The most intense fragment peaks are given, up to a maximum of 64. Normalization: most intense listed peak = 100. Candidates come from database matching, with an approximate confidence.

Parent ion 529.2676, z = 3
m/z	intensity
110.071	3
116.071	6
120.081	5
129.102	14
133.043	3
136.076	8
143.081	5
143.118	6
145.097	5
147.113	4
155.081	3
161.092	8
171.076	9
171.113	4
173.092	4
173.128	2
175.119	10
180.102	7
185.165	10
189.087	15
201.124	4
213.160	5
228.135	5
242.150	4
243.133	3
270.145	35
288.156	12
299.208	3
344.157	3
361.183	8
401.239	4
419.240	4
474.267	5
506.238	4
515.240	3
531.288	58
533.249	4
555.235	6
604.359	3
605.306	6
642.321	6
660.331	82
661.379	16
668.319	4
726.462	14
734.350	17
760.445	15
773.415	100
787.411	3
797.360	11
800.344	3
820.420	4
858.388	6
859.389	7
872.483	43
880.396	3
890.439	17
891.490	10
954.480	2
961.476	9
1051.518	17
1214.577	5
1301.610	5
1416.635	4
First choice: RQM(ox)TVSTFEEITK
Confidence in the match: 90%
Could also be: none in contention
Formula: C67H112N18O24S
Matched intensity: 7%
Bonds covered: 4 of 12
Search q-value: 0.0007
Residues whose order the peaks leave open: R1-Q2, M3-T4, S6-T12
Peak labels:
116.071	y2-NH3²⁺
120.081	imm F
129.102	y1-H2O
147.113	y1
515.240	b4-H2O
533.249	b4
642.321	y11-H2O²⁺
954.480	y8
1301.610	y11

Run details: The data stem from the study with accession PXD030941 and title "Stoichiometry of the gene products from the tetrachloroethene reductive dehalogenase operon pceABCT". The proteins underwent trypsin digestion. MS/MS acquired on Orbitrap Exploris 480.